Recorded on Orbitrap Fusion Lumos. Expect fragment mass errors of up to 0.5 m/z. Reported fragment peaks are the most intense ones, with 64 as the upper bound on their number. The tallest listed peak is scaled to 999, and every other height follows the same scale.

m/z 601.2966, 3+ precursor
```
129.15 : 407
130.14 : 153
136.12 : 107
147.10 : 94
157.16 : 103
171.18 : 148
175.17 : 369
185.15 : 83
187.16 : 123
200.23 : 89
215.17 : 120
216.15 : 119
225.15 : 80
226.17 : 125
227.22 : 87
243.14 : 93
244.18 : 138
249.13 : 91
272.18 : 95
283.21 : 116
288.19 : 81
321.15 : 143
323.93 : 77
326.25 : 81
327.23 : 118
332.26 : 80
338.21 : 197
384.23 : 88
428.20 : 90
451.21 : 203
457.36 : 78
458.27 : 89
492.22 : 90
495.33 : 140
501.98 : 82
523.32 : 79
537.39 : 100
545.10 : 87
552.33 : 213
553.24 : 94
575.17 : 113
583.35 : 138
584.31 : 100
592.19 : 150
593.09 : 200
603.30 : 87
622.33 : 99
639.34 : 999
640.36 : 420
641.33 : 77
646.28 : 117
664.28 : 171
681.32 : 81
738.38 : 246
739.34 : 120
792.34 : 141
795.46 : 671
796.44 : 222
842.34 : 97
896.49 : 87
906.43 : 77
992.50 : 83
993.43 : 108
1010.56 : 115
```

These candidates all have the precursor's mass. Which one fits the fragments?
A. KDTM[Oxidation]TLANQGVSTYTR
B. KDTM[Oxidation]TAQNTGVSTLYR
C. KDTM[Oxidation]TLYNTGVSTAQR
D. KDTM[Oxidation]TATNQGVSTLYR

KDTM[Oxidation]TAQNTGVSTLYR, candidate B.

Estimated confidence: 99%
Identified fragments: 136.12 [immonium Y], 175.17 [y1], 226.17 [y3 2+ or b2-H2O], 244.18 [b2], 321.15 [y2-NH3], 338.21 [y2], 451.21 [y3], 492.22 [b4], 495.33 [b9-H2O 2+], 552.33 [y4], 553.24 [y4 isotope], 622.33 [y5-NH3], 639.34 [y5], 640.36 [y5 isotope], 646.28 [b6-H2O], 664.28 [b6], 738.38 [y6], 739.34 [y6 isotope], 792.34 [b7], 795.46 [y7], 796.44 [y7 isotope], 896.49 [y8], 906.43 [b8], 1010.56 [y9]